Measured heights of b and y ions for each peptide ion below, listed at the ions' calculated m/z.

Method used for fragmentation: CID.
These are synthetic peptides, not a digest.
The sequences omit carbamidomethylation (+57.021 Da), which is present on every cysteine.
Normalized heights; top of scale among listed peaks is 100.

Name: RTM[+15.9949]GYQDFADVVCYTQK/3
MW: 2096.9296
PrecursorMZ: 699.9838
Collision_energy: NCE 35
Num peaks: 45
231.610 1 b4^2
258.156 3 b2
270.145 1 y4^2
275.171 4 y2
313.142 1 b5^2
350.160 1 y5^2
376.219 15 y3
377.171 1 b6^2
399.694 5 y6^2
405.191 1 b3
434.685 1 b7^2
449.229 3 y7^2
462.213 1 b4
506.742 5 y8^2
508.219 11 b8^2
539.282 16 y4
542.261 5 y9^2
543.737 16 b9^2
601.251 30 b10^2
615.795 5 y10^2
625.276 3 b5
650.785 100 b11^2
673.308 4 y11^2
753.335 5 b6
780.334 24 b13^2
798.381 59 y6
847.380 1 y14^2
861.866 18 b14^2
868.362 6 b7
897.450 10 y7
912.390 19 b15^2
920.898 2 y15^2
971.422 1 y16^2
976.419 31 b16^2
1012.477 16 y8
1015.430 6 b8
1083.514 5 y9
1086.467 4 b9
1201.494 6 b10
1230.582 1 y10
1300.563 4 b11
1345.609 1 y11
1399.631 1 b12
1559.662 1 b13
1823.773 1 b15

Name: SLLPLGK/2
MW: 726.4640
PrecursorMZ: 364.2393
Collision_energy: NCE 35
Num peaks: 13
147.113 1 y1
201.123 43 b2
204.134 1 y2
264.181 1 y5^2
314.207 19 b3
317.218 1 y3
320.723 1 y6^2
411.260 1 b4
414.271 35 y4
524.344 1 b5
527.355 100 y5
581.366 1 b6
640.439 1 y6

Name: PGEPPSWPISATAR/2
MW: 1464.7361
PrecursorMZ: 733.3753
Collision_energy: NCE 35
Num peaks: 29
246.156 1 y2
284.124 3 b3
347.204 1 y3
358.208 1 y7^2
381.177 2 b4
418.241 1 y4
451.248 1 y8^2
478.230 1 b5
505.273 2 y5
543.291 2 y10^2
565.262 2 b6
591.817 100 y11^2
618.357 1 y6
656.338 1 y12^2
684.849 1 y13^2
715.410 26 y7
751.341 7 b7
848.394 1 b8
901.489 4 y8
961.478 1 b9
988.521 3 y9
1048.510 1 b10
1085.574 7 y10
1119.547 1 b11
1182.627 9 y11
1220.595 1 b12
1291.632 1 b13
1311.669 1 y12
1368.691 1 y13

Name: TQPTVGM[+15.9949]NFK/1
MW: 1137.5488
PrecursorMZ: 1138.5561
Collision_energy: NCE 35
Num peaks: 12
408.224 1 y3
527.282 1 b5
555.260 2 y4
584.304 1 b6
612.281 17 y5
711.349 8 y6
731.339 2 b7
812.397 1 y7
845.382 54 b8
909.450 100 y8
992.451 8 b9
1037.508 1 y9

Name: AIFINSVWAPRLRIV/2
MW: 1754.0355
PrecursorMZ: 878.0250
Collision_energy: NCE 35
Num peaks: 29
332.197 5 b3
387.271 3 y3
445.281 2 b4
500.355 7 y4
505.817 3 y8^2
555.351 3 y9^2
559.324 5 b5
598.867 4 y10^2
628.351 3 b11^2
646.356 7 b6
655.888 4 y11^2
656.457 3 y5
712.430 10 y12^2
745.424 6 b7
753.509 9 y6
762.944 30 b13^2
785.964 10 y13^2
819.486 100 b14^2
824.547 8 y7
842.506 14 y14^2
931.504 3 b8
1002.541 2 b9
1010.626 6 y8
1109.694 1 y9
1196.726 4 y10
1255.695 2 b11
1310.769 4 y11
1368.779 2 b12
1423.853 3 y12

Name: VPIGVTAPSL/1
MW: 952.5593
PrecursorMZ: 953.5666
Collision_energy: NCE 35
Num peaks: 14
310.213 1 b3
316.187 8 y3
367.234 20 b4
387.224 2 y4
466.302 13 b5
488.271 1 y5
567.350 10 b6
587.340 1 y6
638.387 100 b7
644.361 4 y7
735.440 3 b8
757.445 2 y8
822.472 12 b9
854.498 5 y9

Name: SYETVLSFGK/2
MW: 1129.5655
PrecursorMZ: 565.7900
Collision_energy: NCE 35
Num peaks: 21
204.134 4 y2
251.103 33 b2
276.163 1 y5^2
325.697 1 y6^2
351.203 19 y3
376.221 3 y7^2
380.145 17 b3
438.235 55 y4
440.742 3 y8^2
481.193 12 b4
522.274 2 y9^2
551.319 69 y5
580.261 16 b5
650.387 19 y6
693.345 28 b6
751.435 49 y7
780.377 9 b7
880.477 100 y8
927.446 3 b8
984.467 3 b9
1043.541 1 y9

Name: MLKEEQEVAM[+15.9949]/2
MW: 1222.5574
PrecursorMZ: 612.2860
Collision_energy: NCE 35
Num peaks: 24
166.053 1 y1
237.090 55 y2
245.132 5 b2
316.160 1 b5^2
336.159 14 y3
373.227 5 b3
380.189 1 b6^2
444.710 1 b7^2
465.201 18 y4
490.224 1 y8^2
494.244 4 b8^2
502.269 7 b4
529.763 9 b9^2
546.766 3 y9^2
593.260 15 y5
631.312 18 b5
722.303 4 y6
759.371 27 b6
851.345 15 y7
888.413 24 b7
979.440 24 y8
987.482 100 b8
1058.519 67 b9
1092.524 2 y9

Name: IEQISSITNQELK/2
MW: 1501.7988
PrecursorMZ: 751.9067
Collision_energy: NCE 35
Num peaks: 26
243.134 7 b2
260.197 7 y2
371.193 39 b3
389.239 9 y3
423.240 5 y7^2
484.277 22 b4
510.272 3 y9^2
517.298 27 y4
571.309 13 b5
630.843 33 y11^2
631.341 59 y5
658.341 13 b6
695.365 8 y12^2
732.389 83 y6
771.425 12 b7
845.473 30 y7
872.472 22 b8
932.505 52 y8
986.515 12 b9
1019.537 100 y9
1114.574 11 b10
1132.621 27 y10
1243.616 16 b11
1260.679 9 y11
1356.701 18 b12
1389.722 1 y12